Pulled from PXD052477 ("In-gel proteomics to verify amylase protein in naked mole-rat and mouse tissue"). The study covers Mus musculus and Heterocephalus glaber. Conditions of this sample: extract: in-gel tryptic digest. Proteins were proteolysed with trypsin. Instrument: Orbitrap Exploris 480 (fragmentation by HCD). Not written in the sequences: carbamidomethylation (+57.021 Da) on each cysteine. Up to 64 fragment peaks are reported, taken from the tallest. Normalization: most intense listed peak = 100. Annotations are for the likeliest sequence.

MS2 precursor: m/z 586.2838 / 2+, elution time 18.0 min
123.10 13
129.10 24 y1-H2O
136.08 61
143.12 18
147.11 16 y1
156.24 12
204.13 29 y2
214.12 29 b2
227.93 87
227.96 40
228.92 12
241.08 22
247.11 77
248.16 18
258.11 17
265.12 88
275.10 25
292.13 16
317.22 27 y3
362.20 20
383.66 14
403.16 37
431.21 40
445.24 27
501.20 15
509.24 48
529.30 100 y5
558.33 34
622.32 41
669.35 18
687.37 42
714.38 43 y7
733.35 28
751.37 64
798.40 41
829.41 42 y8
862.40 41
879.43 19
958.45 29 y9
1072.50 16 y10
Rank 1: VNEDGQPDLGK (confidence 99%)
Mods: none | Calculated mass: 1170.5517 Da | Mass error: +1.2 ppm | Intensity explained: 25%